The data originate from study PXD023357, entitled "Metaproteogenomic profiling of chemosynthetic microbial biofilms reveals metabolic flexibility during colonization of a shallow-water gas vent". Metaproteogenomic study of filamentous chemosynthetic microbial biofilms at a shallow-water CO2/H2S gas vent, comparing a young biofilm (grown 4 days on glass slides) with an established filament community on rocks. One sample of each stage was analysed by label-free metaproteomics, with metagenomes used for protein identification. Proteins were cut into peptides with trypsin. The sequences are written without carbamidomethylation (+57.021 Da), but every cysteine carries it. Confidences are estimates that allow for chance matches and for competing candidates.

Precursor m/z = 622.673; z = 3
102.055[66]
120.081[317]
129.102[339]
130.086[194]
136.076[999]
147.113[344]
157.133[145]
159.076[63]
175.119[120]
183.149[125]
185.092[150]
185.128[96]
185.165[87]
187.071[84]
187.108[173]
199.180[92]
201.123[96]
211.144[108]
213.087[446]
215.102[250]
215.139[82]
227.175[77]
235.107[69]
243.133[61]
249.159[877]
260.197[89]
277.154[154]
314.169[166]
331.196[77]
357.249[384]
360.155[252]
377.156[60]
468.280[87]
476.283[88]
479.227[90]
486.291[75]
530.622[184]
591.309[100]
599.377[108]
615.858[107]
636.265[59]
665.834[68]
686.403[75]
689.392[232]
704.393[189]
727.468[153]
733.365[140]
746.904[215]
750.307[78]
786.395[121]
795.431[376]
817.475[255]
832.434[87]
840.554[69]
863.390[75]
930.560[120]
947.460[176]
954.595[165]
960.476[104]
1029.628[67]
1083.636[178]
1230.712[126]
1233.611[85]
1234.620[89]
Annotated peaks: 147.113 -> y1; 260.197 -> y2; 357.249 -> y3; 486.291 -> y4; 599.377 -> y5; 727.468 -> y6; 840.554 -> y7; 954.595 -> y8; 1083.636 -> y9; 1230.712 -> y10; 615.858 -> y10++; 689.392 -> y11++; 746.904 -> y12++; 795.431 -> y13++; 530.622 -> y13+++; 277.154 -> b2; 129.102 -> y1-H2O; 130.086 -> y1-NH3; 468.280 -> y4-H2O; 249.159 -> a2; 183.149 -> internal-PI-CO; 185.092 -> internal-PD-CO; 211.144 -> internal-PI; 213.087 -> internal-PD; 215.139 -> internal-IE-CO; 243.133 -> internal-IE; 360.155 -> internal-PDF; 636.265 -> internal-PDFFE; 750.307 -> internal-PDFFEN; 102.055 -> imm. E; 120.081 -> imm. F; 136.076 -> imm. Y
Suggested sequence: IYPDFFENLKIEPIK (near certain)
PTMs: none
Chemical formula: C91H136N18O24
Intensity explained: 67%
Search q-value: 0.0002
Likely co-fragmented peptide: DVVILLDSITR, 2+, precursor 622.37. Ions: 175.119 -> y1; 215.102 -> b2; 314.169 -> b3; 476.283 -> y4; 591.309 -> y5; 704.393 -> y6; 817.475 -> y7; 930.560 -> y8; 1029.628 -> y9